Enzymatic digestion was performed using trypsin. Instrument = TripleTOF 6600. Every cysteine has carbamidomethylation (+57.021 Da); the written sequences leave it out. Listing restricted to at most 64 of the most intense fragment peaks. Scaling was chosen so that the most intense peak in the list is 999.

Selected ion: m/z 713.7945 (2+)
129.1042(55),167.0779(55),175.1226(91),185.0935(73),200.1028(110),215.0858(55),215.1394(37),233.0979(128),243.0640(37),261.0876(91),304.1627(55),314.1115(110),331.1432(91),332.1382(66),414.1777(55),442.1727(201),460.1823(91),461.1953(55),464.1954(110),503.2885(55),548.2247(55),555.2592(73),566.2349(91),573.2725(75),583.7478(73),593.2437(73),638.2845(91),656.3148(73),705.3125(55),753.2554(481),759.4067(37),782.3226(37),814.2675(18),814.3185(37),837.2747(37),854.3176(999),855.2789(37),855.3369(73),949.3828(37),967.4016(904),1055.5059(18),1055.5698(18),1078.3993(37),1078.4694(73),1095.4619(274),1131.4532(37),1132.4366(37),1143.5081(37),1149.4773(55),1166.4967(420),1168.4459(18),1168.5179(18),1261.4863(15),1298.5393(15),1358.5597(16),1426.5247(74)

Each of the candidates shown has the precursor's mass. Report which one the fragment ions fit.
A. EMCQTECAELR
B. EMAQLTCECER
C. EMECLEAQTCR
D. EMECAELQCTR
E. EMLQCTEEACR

Pick B, EMAQLTCECER. How many b and y ions does each candidate match? 3 for A, 13 for B, 3 for C, 3 for D and 3 for E.

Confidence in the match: firm, 99%
Annotation:
- y6, 854.32
- y7, 967.40
- y5, 753.26
- y9, 1166.50
- y8, 1095.46
- b4-18, 442.17
- a2, 233.10
- internal AQ, 200.10
- b3-18, 314.11
- y3, 464.20
- b2, 261.09
- internal MAQ, 331.14
- b4, 460.18
- b5, 573.27
- b5-18, 555.26
- y9^2, 583.75
- y4, 593.24
- b6-18, 656.31
- y2, 304.16
- y8^2, 548.22
- y9-17, 1149.48
- internal LT, 215.14
- y6-17, 837.27
- y7-18, 949.38